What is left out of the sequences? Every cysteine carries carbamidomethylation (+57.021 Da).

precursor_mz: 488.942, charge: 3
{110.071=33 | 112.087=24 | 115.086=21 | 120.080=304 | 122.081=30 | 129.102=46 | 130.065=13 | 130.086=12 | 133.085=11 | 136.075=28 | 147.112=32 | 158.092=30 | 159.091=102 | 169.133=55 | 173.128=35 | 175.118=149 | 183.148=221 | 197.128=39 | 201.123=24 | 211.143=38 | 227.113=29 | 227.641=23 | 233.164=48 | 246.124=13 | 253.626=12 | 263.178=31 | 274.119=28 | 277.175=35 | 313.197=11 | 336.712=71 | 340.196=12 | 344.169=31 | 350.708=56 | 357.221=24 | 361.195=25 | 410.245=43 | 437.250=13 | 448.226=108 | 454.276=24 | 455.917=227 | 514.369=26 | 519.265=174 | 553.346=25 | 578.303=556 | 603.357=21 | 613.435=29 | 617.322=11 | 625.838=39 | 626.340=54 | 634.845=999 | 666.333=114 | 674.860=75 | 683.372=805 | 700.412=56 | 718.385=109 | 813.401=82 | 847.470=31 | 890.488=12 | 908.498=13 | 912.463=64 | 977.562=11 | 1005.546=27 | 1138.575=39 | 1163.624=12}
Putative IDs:
1. VPLSRVFFASWR: very strong, 99%
Modified residues: none
Formula: C71H105N19O15
Theoretical neutral mass: 1463.8038 Da
Bonds covered: 10 of 11
Order taken from the database: S4-R5
Peak assignments: 112.087 -> R-NH3 immonium; 120.080 -> F immonium; 158.092 -> y(1)-NH3; 159.091 -> W immonium; 169.133 -> a(2); 173.128 -> internal LS-CO; 175.118 -> y(1); 183.148 -> internal PL-CO; 197.128 -> b(2); 201.123 -> internal LS; 211.143 -> internal PL; 246.124 -> internal SW-CO; 274.119 -> internal SW; 277.175 -> b(5)^2; 344.169 -> y(2)-NH3; 357.221 -> internal LSR; 361.195 -> y(2); 448.226 -> y(3); 454.276 -> internal PLSR; 455.917 -> y(11)^3; 519.265 -> y(4); 553.346 -> b(5); 578.303 -> y(9)^2; 625.838 -> y(10)-H2O^2; 626.340 -> y(10)-H2O^2 M+1; 634.845 -> y(10)^2; 666.333 -> y(5); 674.860 -> y(11)-NH3^2; 683.372 -> y(11)^2; 700.412 -> internal PLSRVF; 813.401 -> y(6); 912.463 -> y(7); 1138.575 -> y(9)-NH3

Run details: Origin (species): Homo sapiens. Digestion protease: trypsin. Tandem mass spectra were obtained by HCD.